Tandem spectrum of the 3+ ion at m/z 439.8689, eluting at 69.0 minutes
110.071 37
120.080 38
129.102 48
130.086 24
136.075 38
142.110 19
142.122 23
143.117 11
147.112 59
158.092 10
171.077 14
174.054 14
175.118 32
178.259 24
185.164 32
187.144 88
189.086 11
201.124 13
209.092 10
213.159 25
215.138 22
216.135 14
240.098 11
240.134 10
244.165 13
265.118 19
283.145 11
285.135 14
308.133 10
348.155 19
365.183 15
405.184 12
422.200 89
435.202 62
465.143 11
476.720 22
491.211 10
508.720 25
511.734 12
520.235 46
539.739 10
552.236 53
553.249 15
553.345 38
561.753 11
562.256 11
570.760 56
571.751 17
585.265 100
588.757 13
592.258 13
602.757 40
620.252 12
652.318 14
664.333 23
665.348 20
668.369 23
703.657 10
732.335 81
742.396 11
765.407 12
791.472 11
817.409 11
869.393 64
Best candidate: LTSM[Oxidation]HFYGW[Dioxidation]K (weak); or ITSM[Oxidation]HFYGW[Dioxidation]K (weak)
The sequence fits with Ile and with Leu.
Measured neutral mass: 1316.585 Da
Labelled peaks for the first candidate: immonium H at 110.07, immonium F at 120.08, y1-18 at 129.10, y1-17 at 130.09, immonium Y at 136.08, y1 at 147.11, internal TS-18 at 171.08, a2 at 187.14, internal TS at 189.09, b2 at 215.14, internal HF at 285.14, y2-17 at 348.16, y2 at 365.18, y3 at 422.20, y6(2+) at 435.20, y7-64(2+) at 476.72, y7(2+) at 508.72, y8-64(2+) at 520.24, y8(2+) at 552.24, y9-64(2+) at 570.76, y4 at 585.27, y9(2+) at 602.76, y5 at 732.34, y6 at 869.39

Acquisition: Yeast (Saccharomyces cerevisiae) strains expressing HA-tagged Tom40 or a Tom40-18 variant were compared with a pdr5-deletion strain carrying the empty p426-ADH vector, four replicates each. The design likely probes proteins associated with the mitochondrial outer membrane translocase Tom40. Sample conditions: organism: Saccharomyces cerevisiae. enzyme=trypsin. Ion dissociation was performed by HCD.